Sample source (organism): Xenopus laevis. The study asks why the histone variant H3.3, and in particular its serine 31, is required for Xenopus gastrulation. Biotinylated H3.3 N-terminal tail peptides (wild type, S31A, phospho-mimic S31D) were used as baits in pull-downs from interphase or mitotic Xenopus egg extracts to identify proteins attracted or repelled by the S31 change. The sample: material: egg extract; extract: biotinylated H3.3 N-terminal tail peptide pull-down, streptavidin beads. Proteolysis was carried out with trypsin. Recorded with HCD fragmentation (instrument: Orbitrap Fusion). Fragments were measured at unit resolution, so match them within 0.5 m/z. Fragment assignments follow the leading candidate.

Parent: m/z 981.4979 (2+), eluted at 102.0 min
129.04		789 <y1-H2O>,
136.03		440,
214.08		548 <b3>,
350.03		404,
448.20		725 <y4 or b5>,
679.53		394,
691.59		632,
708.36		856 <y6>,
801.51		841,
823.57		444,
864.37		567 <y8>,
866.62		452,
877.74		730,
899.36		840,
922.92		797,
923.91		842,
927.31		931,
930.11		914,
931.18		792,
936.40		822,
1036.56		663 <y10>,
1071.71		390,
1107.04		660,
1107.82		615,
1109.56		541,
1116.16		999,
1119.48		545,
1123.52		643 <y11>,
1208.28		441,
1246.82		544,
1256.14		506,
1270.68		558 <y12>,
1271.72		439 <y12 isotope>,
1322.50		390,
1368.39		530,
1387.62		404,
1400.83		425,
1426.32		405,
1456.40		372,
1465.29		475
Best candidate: AAASFDEFSTAGVFLSTLK [90%]
Theoretical neutral mass: 1960.9782 Da; Mass error: +1.5 ppm; Intensity explained: 24%; Cleavages seen: 6 of 18; Neutral mass: 1960.981 Da